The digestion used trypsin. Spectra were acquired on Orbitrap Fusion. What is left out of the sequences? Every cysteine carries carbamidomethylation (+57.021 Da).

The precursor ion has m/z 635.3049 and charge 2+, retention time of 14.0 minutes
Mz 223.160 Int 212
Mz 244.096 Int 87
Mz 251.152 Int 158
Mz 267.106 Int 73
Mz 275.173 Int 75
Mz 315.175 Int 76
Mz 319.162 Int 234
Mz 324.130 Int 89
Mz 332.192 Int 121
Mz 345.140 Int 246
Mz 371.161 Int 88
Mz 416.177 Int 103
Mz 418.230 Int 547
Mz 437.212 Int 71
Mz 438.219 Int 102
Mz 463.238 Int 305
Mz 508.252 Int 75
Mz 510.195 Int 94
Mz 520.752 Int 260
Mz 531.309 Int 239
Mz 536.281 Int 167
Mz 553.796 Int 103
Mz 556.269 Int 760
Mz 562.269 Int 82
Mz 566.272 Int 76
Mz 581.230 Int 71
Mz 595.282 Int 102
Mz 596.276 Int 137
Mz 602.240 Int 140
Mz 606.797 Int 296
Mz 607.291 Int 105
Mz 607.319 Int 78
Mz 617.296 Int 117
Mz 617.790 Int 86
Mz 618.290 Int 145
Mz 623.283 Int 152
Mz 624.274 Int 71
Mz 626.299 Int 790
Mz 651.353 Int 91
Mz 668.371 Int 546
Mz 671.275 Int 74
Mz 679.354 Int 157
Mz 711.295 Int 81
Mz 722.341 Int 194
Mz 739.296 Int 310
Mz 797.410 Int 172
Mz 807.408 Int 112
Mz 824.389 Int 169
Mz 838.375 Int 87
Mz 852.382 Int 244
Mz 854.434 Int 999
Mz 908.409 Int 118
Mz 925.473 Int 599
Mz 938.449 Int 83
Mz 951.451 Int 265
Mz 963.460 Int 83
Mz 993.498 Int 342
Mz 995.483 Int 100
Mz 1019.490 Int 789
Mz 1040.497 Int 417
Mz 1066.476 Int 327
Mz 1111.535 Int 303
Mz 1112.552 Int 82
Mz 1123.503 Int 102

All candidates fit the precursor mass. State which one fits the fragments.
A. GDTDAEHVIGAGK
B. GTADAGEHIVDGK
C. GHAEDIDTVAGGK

B.

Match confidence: 0.99
Annotation:
- 854.43: y8
- 626.30: precursor-H2O²⁺
- 556.27: y11²⁺
- 925.47: y9
- 418.23: y4
- 668.37: y6
- 1040.50: y10
- 1066.48: b11
- 739.30: b8
- 463.24: y9²⁺
- 1111.54: y11
- 606.80: y12²⁺
- 951.45: b10
- 520.75: y10²⁺
- 345.14: b4
- 852.38: b9
- 531.31: y5
- 319.16: y3
- 797.41: y7
- 824.39: a9
- 251.15: internal-HI
- 602.24: b7
- 416.18: b5
- 1123.50: b12
- 324.13: internal-GEH
- 267.11: internal-EH
- 437.21: internal-GEHI